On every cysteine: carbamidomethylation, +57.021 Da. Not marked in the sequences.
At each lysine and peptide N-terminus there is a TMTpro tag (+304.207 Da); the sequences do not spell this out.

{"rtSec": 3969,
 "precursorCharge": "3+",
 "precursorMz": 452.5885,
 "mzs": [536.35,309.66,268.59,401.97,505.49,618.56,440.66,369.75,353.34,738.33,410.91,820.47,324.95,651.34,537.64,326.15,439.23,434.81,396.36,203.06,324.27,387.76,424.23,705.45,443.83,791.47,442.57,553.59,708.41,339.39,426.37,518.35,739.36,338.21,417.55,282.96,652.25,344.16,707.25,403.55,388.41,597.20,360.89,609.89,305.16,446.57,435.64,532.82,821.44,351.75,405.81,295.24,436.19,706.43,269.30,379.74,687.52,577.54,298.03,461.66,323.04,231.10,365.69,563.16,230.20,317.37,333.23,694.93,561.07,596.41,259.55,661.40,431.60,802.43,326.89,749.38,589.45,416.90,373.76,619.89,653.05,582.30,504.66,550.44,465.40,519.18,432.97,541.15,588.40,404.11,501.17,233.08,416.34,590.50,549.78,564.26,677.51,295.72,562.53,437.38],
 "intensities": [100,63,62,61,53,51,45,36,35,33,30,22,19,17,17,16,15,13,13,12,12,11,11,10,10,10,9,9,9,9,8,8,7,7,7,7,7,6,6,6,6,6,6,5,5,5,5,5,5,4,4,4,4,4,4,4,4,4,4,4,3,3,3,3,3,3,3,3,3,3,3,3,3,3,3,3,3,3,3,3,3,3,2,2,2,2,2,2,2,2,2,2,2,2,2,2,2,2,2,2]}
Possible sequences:
#1 SLLSDPTYR	high
Modified residues: only the fixed ones | Calculated mass: 1354.7417 Da | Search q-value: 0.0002 | Observed mass: 1354.744 Da | Residues the ladder does not order: S1-L2, Y8-R9
Annotation: y4²⁺ 268.59, y2 338.21, b4²⁺ 353.34, y6²⁺ 369.75, b5-H2O²⁺ 401.97, b5²⁺ 410.91, y7²⁺ 426.37, y3 439.23, b2 505.49, y4 536.35, b3 618.56, y5 651.34, y5 iso1 652.25, b4 705.45, b4 iso1 706.43, y6 738.33, y6 iso1 739.36, b5 820.47, b5 iso1 821.44

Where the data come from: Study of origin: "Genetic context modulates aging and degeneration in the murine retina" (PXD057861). The sample originates from Mus musculus. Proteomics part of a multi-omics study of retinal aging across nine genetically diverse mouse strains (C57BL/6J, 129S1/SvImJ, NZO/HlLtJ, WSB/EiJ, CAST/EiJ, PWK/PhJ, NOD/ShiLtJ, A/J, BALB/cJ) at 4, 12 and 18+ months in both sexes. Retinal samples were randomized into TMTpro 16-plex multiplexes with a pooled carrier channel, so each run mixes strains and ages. Experimental condition: material: retina; mixed conditions: nine mouse strains at 4, 12 and 18 months, both sexes, plus pooled carrier channel. The peptides come from proteins digested with trypsin. Mass spectrometer Orbitrap Eclipse, fragmentation CID. Expect fragment mass errors of up to 0.5 m/z.